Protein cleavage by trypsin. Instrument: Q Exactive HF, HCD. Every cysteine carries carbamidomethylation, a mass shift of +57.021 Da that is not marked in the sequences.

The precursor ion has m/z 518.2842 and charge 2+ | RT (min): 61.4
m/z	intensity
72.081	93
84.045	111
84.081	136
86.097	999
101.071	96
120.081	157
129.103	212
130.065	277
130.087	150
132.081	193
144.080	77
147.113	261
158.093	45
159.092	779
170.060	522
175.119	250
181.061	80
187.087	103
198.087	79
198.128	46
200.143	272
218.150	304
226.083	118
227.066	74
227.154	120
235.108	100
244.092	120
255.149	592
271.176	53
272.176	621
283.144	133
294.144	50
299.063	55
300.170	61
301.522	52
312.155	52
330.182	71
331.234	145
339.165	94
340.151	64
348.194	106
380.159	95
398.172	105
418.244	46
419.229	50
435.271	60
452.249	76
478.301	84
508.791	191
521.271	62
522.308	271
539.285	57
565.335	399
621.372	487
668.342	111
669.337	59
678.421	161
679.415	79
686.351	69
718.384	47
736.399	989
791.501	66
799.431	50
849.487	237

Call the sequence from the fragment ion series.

The precursor ion at m/z 518.2842 carries charge 2+, so its neutral mass is 1034.554 Da.

In the y series, reading runs from the C-terminus and begins at water plus a proton (19.018):
y1 175.119: +156.101 = R
y3 435.271: +260.152 = possibly F + L/I (order not shown)
y4 522.308: +87.037 = S
y5 621.372: +99.064 = V
y6 736.399: +115.027 = D
y7 849.487: +113.088 = L/I
Difference between MH+ and the last y ion: 186.07 = W

These singly charged ions give only part of the sequence: WLDVS<gap 260.152>R. I and L are not distinguished.

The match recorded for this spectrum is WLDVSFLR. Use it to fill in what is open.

Gap 260.152 -> FL (260.152)
Its calculated mass is 1034.555 Da, and the precursor gives 1034.554.

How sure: confident
Marked peaks: 72.081 is imm. V; 86.097 is imm. L/I; 120.081 is imm. F; 158.093 is y1-NH3; 159.092 is imm. W; 175.119 is y1; 235.108 is internal-SF; 271.176 is y2-NH3; 272.176 is a2; 300.170 is b2; 330.182 is internal-SFL-H2O; 348.194 is internal-SFL; 418.244 is y3-NH3; 435.271 is y3; 522.308 is y4; 621.372 is y5; 718.384 is y6-H2O; 736.399 is y6; 849.487 is y7
Probable second peptide in the scan: QDLLSFLAK (2+, m/z 517.80): 147.113 is y1; 218.150 is y2; 244.092 is b2; 331.234 is y3; 478.301 is y4; 565.335 is y5; 678.421 is y6; 791.501 is y7